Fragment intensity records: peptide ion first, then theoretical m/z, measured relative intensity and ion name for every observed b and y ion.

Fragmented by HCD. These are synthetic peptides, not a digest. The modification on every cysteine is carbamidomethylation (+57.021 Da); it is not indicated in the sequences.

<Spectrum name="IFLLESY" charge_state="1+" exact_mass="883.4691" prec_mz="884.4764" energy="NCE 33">
<mzs>182.0812 261.1598 269.1132 374.2438 398.1558 487.3279 616.3705 624.3239</mzs>
<intensities>8 100 13 60 2 5 1 1</intensities>
<ann>"y1+" "b2+" "y2+" "b3+" "y3+" "b4+" "b5+" "y5+"</ann>
</Spectrum>

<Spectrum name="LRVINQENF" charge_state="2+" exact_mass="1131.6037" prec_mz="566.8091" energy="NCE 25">
<mzs>166.0863 270.1924 280.1292 298.6976 362.7269 369.2609 409.1718 427.2481 482.3449 484.2696 537.2303 596.3879 651.2733 724.4464 853.4890 863.4258 967.5320 1019.5269</mzs>
<intensities>37 14 51 2 17 8 8 25 74 21 5 40 11 49 100 3 43 1</intensities>
<ann>"y1+" "b2+" "y2+" "b5++" "b6++" "b3+" "y3+" "b7++" "b4+" "b8++" "y4+" "b5+" "y5+" "b6+" "b7+" "y7+" "b8+" "y8+"</ann>
</Spectrum>

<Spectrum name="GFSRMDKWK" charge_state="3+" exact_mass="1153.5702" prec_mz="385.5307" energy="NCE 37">
<mzs>147.1128 205.0972 333.1921 411.7000 432.2314 448.2303 461.2871 475.7475 576.3140 694.2977 707.3545 822.3927</mzs>
<intensities>100 14 44 5 3 8 9 39 3 5 5 30</intensities>
<ann>"y1+" "b2+" "y2+" "b7++" "y6++" "b4+" "y3+" "y7++" "y4+" "b6+" "y5+" "b7+"</ann>
</Spectrum>

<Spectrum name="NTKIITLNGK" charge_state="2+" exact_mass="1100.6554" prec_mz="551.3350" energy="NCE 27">
<mzs>147.1128 204.1343 216.0979 318.1772 344.1928 431.2613 443.7896 457.2769 494.3135 532.3090 570.3610 645.3930 671.4086 758.4771 784.4927 886.5720</mzs>
<intensities>41 19 30 14 38 12 54 38 25 41 14 88 6 100 8 46</intensities>
<ann>"y1+" "y2+" "b2+" "y3+" "b3+" "y4+" "y8++" "b4+" "y9++" "y5+" "b5+" "y6+" "b6+" "y7+" "b7+" "y8+"</ann>
</Spectrum>

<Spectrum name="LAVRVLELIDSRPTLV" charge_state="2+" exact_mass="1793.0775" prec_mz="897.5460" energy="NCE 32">
<mzs>185.1284 231.1703 284.1969 429.2708 440.2980 585.3719 652.4504 672.4039 683.4142 781.4930 782.4645 787.4308 839.0065 894.5771 900.5149 1007.6612 1013.5990 1122.6881 1142.6416 1255.7256 1354.7941</mzs>
<intensities>3 1 2 7 8 2 1 100 23 9 4 4 6 3 2 5 6 71 5 6 5</intensities>
<ann>"b2+" "y2+" "b3+" "y4+" "b4+" "y5+" "b6+" "y6+" "b12++" "b7+" "b14++" "y7+" "b15++" "b8+" "y8+" "b9+" "y9+" "b10+" "y10+" "y11+" "y12+"</ann>
</Spectrum>

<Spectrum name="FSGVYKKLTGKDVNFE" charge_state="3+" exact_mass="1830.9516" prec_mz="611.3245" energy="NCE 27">
<mzs>148.0604 235.1077 292.1292 295.1288 391.1976 462.2711 512.7949 639.8563 662.8666 712.4008 721.3879 769.4223 770.9221 799.4329 808.3835 842.9565 909.4312</mzs>
<intensities>65 48 9 61 9 17 4 9 4 22 22 65 9 70 9 100 13</intensities>
<ann>"y1+" "b2+" "b3+" "y2+" "b4+" "b8++" "b9++" "y11++" "b12++" "b13++" "y12++" "b14++" "y13++" "y14++" "y7+" "b15++" "y8+"</ann>
</Spectrum>

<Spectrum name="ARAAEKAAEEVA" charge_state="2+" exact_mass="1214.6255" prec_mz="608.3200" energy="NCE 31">
<mzs>189.1234 228.1455 299.1826 318.1660 349.7008 370.2197 385.2194 449.7407 499.2623 514.2620 563.7962 572.8015 627.3573 698.3944 717.3777 769.4315 898.4741 1027.5167</mzs>
<intensities>13 4 3 2 9 5 8 17 30 83 100 5 22 14 2 14 20 14</intensities>
<ann>"y2+" "b2+" "b3+" "y3+" "b7++" "b4+" "b8++" "b9++" "b5+" "b10++" "b11++" "y11++" "b6+" "b7+" "y7+" "b8+" "b9+" "b10+"</ann>
</Spectrum>

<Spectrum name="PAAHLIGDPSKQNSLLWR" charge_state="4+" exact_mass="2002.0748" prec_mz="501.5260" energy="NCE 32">
<mzs>169.0972 175.1190 189.1002 237.6448 240.1343 245.6423 302.1843 330.6950 361.1983 377.1932 388.2085 405.8875 410.2314 458.7536 472.9125 474.2823 480.2509 490.2773 522.8011 544.2984 566.3171 587.3664 588.6566 603.3613 608.3276 612.3356 614.8435 636.0146 660.3828 665.3491 672.3569 674.3984 700.8677 708.8651 757.4097 775.4097 788.4413 813.9517 916.4999 959.4945 1044.5948 1131.6270</mzs>
<intensities>3 10 7 2 4 14 8 2 17 49 27 2 5 2 1 28 2 52 11 2 11 13 2 5 1 2 100 3 2 2 6 15 45 3 20 13 25 5 26 2 5 4</intensities>
<ann>"b2+" "y1+" "b4++" "y3++" "b3+" "b5++" "b6++" "b7++" "y2+" "b4+" "b8++" "b12+++" "y10+++" "y7++" "b14+++" "y3+" "b10++" "b5+" "y8++" "b11++" "y9++" "y4+" "y15+++" "b6+" "b12++" "y16+++" "y10++" "y17+++" "b7+" "b13++" "y11++" "y5+" "y12++" "b14++" "y13++" "b8+" "y6+" "y14++" "y7+" "b10+" "y8+" "y9+"</ann>
</Spectrum>

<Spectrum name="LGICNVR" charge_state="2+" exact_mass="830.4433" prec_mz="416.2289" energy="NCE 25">
<mzs>171.1128 175.1190 274.1874 274.6341 284.1969 331.1761 359.6869 388.2303 548.2609 661.3450 718.3665</mzs>
<intensities>13 4 3 3 3 26 5 13 81 28 100</intensities>
<ann>"b2+" "y1+" "y2+" "y4++" "b3+" "y5++" "y6++" "y3+" "y4+" "y5+" "y6+"</ann>
</Spectrum>

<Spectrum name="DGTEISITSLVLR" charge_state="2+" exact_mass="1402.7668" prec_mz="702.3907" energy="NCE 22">
<mzs>175.1190 274.1034 288.2030 387.2714 403.1460 500.3555 516.2300 565.8426 587.3875 603.2620 616.3665 688.4352 716.3461 801.5193 817.3938 888.5513 1001.6354 1017.5099 1130.6780</mzs>
<intensities>5 9 10 13 34 13 34 6 21 13 4 59 9 26 7 100 36 4 10</intensities>
<ann>"y1+" "b3+" "y2+" "y3+" "b4+" "y4+" "b5+" "y10++" "y5+" "b6+" "y11++" "y6+" "b7+" "y7+" "b8+" "y8+" "y9+" "b10+" "y10+"</ann>
</Spectrum>

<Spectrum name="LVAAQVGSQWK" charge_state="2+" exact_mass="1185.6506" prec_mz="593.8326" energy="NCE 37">
<mzs>147.1128 213.1598 284.1969 333.1921 355.2340 461.2507 483.2926 548.2827 605.3042 704.3726 726.4145 832.4312 903.4683 974.5054 1073.5739</mzs>
<intensities>11 100 41 40 6 11 3 22 77 54 3 14 33 73 5</intensities>
<ann>"y1+" "b2+" "b3+" "y2+" "b4+" "y3+" "b5+" "y4+" "y5+" "y6+" "b8+" "y7+" "y8+" "y9+" "y10+"</ann>
</Spectrum>